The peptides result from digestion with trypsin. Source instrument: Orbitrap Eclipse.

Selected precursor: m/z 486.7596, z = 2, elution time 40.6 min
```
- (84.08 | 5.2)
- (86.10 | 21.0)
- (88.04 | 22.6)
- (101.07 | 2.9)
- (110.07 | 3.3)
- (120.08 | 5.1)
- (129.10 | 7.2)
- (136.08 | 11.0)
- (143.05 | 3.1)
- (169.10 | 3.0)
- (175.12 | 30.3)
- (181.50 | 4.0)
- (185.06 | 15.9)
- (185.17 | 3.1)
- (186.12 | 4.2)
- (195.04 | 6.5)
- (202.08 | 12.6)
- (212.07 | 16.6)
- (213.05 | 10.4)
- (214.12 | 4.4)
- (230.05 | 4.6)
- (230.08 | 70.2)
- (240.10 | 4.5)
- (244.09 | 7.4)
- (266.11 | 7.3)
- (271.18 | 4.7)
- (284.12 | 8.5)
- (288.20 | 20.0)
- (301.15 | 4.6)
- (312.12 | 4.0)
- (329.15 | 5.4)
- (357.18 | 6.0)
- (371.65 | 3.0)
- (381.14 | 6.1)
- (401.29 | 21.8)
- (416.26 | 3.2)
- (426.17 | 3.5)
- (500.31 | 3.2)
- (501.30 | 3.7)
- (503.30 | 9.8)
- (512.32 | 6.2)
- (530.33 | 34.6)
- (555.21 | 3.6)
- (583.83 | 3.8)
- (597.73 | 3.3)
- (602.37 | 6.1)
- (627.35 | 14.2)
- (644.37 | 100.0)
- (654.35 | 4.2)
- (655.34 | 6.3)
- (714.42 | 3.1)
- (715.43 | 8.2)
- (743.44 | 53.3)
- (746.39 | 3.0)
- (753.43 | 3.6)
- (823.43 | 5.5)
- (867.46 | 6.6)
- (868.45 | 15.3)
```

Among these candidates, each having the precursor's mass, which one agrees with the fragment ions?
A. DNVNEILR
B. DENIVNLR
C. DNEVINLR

Candidate A: DNVNEILR. The b and y ion matches total 8 for A, 2 for B and 4 for C.

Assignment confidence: high
Assigned peaks:
- 86.10: immonium L/I
- 88.04: a1
- 175.12: y1
- 186.12: NV-CO internal
- 202.08: a2
- 212.07: b2-H2O
- 213.05: b2-NH3
- 214.12: NV internal
- 230.08: b2
- 244.09: NE internal
- 271.18: y2-NH3
- 288.20: y2
- 301.15: a3
- 312.12: b3-NH3
- 329.15: b3
- 357.18: NEI internal
- 401.29: y3
- 512.32: y4-H2O
- 530.33: y4
- 555.21: b5-NH3
- 627.35: y5-NH3
- 644.37: y5
- 743.44: y6